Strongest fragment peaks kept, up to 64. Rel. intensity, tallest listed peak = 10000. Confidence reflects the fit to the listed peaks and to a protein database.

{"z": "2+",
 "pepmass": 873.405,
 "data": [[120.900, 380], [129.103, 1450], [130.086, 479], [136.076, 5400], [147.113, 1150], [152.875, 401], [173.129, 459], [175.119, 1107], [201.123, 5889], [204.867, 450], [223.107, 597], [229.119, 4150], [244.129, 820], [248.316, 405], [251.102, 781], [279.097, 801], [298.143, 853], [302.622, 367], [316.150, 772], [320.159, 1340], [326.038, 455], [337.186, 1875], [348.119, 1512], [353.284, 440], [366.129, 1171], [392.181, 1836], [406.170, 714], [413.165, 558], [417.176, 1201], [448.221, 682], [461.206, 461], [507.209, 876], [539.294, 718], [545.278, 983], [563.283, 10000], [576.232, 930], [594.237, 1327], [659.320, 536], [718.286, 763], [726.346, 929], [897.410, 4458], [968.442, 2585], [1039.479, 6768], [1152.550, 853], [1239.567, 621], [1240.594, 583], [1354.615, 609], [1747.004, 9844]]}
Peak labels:
  147.113 y1
  337.186 y2
  563.283 y4
  726.346 y5
  897.410 y7
  968.442 y8
  1039.479 y9
  1152.550 y10
  1354.615 y12
  229.119 b2
  392.181 b3
  507.209 b4
  594.237 b5
  129.103 y1-H2O
  130.086 y1-NH3
  320.159 y2-NH3
  448.221 y3-H2O
  545.278 y4-H2O
  576.232 b5-H2O
  201.123 a2
  251.102 YD-CO internal
  279.097 YD internal
  316.150 DSI internal
  348.119 YDS-H2O internal
  366.129 YDS internal
  406.170 AGNY internal
  417.176 PEW(kyn) internal
  136.076 Imm-Y
Hits:
#1 DLYDSIAAGNYPEW(kyn)K (probable, 90%)
Modified residues: oxidation to kynurenine on W14
Monoisotopic mass: 1744.7944 Da
Intensity explained: 75%
Bonds covered: 11 of 14
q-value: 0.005
Protein's organism: Brachypodium distachyon
Measured neutral mass: 1744.795 Da

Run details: Derived from Brachypodium distachyon. Cleavage enzyme: trypsin. Data acquired on Q Exactive HF. The software merged each recognised isotope cluster into one peak at charge 1.